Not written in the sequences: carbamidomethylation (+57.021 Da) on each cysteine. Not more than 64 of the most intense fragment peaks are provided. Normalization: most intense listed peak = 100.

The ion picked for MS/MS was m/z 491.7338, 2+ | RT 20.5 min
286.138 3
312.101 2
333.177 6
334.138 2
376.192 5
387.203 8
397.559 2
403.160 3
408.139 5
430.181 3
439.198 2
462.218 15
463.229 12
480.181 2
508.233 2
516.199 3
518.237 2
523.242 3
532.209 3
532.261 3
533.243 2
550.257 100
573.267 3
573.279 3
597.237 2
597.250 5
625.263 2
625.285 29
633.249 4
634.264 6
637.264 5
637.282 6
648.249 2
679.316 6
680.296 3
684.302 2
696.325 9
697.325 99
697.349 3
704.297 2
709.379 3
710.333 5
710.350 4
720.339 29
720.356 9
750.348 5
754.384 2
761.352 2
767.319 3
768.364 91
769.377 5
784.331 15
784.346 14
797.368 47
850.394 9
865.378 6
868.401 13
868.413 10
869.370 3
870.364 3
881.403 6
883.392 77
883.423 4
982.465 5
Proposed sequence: VDAFSSNSR
P(correct): 99%
Alternative assignments: -
Modified residues: none
Monoisotopic mass: 981.4516 Da
Precursor mass error: +1.5 ppm
Share of listed intensity explained: 55%
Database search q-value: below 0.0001
From protein: Thiol-activated cytolysin (D1631_06400, A0A3M7L8Z7)
Residues: 124-132
Protein's organism: Chryseobacterium nematophagum
Precursor neutral mass: 981.453 Da
Fragment assignments: 286.138 [b3], 334.138 [int DAF], 376.192 [y3], 463.229 [y4], 550.257 [y5], 679.316 [y6-H2O], 680.296 [y6-NH3], 697.325 [y6], 704.297 [b7-NH3], 750.348 [y7-H2O], 768.364 [y7], 865.378 [y8-H2O], 883.392 [y8]

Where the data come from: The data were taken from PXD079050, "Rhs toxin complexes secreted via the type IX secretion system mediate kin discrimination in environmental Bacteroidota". The biological source of the sample is Chryseobacterium nematophagum. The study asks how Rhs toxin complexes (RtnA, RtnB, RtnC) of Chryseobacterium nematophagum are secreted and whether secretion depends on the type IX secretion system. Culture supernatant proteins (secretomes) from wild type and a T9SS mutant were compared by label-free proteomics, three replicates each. Conditions of this sample: material: culture supernatant (secreted proteins); genotype: wild type; time: overnight culture; extract: TCA precipitation. Protease for the digest: trypsin. The instrument used was timsTOF HT.